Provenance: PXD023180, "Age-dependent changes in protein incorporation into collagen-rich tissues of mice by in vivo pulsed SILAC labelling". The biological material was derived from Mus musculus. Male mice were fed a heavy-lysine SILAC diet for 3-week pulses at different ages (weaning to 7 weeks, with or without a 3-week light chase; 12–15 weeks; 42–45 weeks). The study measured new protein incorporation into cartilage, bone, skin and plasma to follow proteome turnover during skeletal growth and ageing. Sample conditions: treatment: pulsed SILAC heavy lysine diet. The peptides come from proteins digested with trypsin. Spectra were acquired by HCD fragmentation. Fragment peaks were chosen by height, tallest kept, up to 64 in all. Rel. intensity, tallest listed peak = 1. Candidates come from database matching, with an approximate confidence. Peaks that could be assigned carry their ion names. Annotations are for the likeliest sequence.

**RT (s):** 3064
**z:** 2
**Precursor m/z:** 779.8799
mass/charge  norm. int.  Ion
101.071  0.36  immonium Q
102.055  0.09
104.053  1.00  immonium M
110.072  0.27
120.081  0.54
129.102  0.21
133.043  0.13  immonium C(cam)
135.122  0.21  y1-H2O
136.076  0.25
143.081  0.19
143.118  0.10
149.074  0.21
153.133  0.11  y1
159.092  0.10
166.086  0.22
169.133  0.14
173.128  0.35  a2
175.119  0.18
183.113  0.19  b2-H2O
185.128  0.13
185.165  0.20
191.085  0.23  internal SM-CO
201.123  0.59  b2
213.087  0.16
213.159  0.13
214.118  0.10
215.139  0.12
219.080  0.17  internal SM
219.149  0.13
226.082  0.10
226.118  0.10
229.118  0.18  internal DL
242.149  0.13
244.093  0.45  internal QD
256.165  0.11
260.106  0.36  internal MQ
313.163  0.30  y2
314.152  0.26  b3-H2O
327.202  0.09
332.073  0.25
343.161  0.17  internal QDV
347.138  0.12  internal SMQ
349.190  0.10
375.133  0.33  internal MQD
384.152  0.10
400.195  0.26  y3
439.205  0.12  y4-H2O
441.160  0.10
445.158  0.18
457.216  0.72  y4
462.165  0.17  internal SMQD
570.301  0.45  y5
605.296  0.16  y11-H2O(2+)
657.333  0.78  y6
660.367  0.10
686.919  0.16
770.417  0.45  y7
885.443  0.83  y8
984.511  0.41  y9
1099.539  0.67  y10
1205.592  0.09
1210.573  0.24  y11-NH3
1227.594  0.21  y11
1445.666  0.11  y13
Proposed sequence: ISMQDVDLSLGSC(cam)K(+6)
Certainty: 99%
Runners-up: none close
Mods: carbamidomethylation on C13 and a heavy SILAC label on K14
Calculated mass: 1557.7474 Da
Mass error: -1.4 ppm
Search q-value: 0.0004
Protein's organism: Mus musculus
Measured neutral mass: 1557.745 Da